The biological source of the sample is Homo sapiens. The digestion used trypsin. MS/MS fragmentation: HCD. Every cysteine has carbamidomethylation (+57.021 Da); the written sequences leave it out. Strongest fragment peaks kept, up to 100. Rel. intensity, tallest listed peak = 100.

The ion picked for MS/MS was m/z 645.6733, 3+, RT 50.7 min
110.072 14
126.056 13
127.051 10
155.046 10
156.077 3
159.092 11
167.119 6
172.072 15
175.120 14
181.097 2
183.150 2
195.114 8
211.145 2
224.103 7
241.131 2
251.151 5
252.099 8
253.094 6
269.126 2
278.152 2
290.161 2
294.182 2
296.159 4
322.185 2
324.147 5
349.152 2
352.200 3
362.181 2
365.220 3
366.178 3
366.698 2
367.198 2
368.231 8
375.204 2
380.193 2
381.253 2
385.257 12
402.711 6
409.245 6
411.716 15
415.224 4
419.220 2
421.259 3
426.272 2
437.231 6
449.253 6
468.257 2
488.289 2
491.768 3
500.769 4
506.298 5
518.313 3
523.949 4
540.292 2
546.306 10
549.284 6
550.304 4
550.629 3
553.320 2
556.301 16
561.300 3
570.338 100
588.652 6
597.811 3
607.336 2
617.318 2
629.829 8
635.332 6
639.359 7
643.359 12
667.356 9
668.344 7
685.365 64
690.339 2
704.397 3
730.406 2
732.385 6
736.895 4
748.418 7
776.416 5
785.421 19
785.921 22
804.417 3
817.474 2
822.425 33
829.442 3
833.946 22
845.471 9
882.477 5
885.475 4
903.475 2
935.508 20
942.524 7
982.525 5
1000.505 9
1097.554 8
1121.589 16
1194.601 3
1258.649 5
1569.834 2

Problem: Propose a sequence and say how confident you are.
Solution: GNPPPTLHWLHN[Deamidated]GQPLR, secure

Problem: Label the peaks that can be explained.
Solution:
mz,ion
175.120,y1
385.257,y3
570.338,y5
685.365,y6
822.425,y7
411.716,y7^2+
935.508,y8
468.257,y8^2+
1121.589,y9
561.300,y9^2+
1258.649,y10
629.829,y10^2+
736.895,y12^2+
1569.834,y13
785.421,y13^2+
833.946,y14^2+
556.301,y14^3+
882.477,y15^2+
588.652,y15^3+
172.072,b2
269.126,b3
366.178,b4
1000.505,b9
368.231,y3-17
668.344,y6-17
776.416,y13-18^2+
155.046,b2-17
252.099,b3-17
349.152,b4-17
617.318,b11-17^2+
241.131,a3
167.119,internal-PP-28
183.150,internal-PL-28
195.114,internal-PP
211.145,internal-PL
251.151,internal-LH
253.094,internal-HN[Deamidated]
324.147,internal-HW
352.200,internal-TLH
409.245,internal-PPTL
437.231,internal-LHW
449.253,internal-PTLH
506.298,internal-PPPTL
546.306,internal-PPTLH
635.332,internal-PTLHW
643.359,internal-PPPTLH
732.385,internal-PPTLHW
748.418,internal-PTLHWL
110.072,H immonium
159.092,W immonium
785.921,y13^2+ 13C